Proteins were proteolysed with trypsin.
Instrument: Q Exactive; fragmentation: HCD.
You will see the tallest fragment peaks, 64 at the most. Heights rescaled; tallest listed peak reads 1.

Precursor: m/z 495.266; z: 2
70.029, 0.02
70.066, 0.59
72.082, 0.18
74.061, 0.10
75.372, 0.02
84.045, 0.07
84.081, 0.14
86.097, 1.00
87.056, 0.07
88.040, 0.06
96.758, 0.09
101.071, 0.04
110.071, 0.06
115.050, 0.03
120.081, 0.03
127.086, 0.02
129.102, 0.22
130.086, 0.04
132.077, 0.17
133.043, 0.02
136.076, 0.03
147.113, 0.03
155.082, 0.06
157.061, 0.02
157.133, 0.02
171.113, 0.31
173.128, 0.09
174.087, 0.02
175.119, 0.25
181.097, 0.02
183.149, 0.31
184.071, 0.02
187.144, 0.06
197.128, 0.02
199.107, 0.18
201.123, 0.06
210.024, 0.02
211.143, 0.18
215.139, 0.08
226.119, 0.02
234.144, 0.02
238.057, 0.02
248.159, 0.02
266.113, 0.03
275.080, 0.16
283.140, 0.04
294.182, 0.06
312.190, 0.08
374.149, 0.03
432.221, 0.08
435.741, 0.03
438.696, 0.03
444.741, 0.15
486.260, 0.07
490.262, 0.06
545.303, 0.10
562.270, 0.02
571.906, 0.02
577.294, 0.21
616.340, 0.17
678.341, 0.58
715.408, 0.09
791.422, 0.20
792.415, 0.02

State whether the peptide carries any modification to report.
No modifications to list.

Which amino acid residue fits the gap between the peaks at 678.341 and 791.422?
The separation is 113.081, consistent with leucine or isoleucine (L/I) at residue mass 113.084.

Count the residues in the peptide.
9 residues long.

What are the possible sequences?
TPITSSVER
Certainty: 0.99
Other possibilities: -

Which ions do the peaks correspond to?
imm(P) 70.066, imm(V) 72.082, a1 74.061, imm(E-H2O) 84.045, imm(L/I) 86.097, a2 171.113, y1 175.119, b2-H2O 181.097, int(PI-CO) 183.149, int(IT-CO) 187.144, int(IT-H2O) 197.128, b2 199.107, int(PI) 211.143, int(IT) 215.139, b3-H2O 294.182, b3 312.190, y8-H2O 2+ 435.741, y8 2+ 444.741, precursor-H2O 2+ 486.260, y4 490.262, y5 577.294, y6 678.341, y7 791.422
Likely co-fragmented peptide: NC[+57.0215]VAIAADR/2 at m/z 495.24, with b2 275.080, b3 374.149, y4 432.221, y5 545.303, y6 616.340, y7 715.408